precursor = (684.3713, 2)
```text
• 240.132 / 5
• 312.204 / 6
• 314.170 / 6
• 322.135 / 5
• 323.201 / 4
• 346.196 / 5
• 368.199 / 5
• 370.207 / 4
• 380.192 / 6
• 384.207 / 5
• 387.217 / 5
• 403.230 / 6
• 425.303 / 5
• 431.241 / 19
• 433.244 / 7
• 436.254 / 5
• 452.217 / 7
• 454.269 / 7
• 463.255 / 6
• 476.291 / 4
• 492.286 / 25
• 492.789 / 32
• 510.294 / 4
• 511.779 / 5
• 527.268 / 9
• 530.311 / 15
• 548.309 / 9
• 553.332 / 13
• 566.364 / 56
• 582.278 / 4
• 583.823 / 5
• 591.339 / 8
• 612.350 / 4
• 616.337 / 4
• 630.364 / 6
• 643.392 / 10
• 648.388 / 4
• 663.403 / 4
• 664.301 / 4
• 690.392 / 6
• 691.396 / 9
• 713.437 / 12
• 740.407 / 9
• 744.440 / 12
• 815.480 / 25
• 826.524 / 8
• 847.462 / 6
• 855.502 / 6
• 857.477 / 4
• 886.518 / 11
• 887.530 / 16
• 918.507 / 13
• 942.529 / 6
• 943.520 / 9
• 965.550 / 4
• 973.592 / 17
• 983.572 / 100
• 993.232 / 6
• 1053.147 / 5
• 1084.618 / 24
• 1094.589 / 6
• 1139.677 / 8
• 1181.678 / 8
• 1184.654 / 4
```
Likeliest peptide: ADPTPAATIVHFK
Confidence: 0.99
Molecular formula: C63H98N16O18
Mass error: +2.6 ppm
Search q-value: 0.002
Source protein: Tensin-1 (TNS1, Q9HBL0)
Taxon: Homo sapiens
Precursor neutral mass: 1366.728 Da
Termini: one end was not made by the enzyme
Stretches of unproven order: A1-D2, H11-K13
Peak identities:
983.572: y9+
492.789: y9++ isotope
492.286: y9++
815.480: y7+
1084.618: y10+
431.241: y3+
530.311: y4+
553.332: internal PAATIV
744.440: y6+
886.518: y8+
643.392: y5+
1181.678: y11+
591.339: y11++
454.269: internal PAATI
384.207: internal VHF
965.550: y9-H2O+

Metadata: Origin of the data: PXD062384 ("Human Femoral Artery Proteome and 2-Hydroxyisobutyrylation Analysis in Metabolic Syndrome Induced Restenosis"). Species sampled: Homo sapiens. Protease for the digest: trypsin. Recorded on timsTOF Pro. Where isotope peaks gave a fragment's charge, it was converted to its singly charged m/z.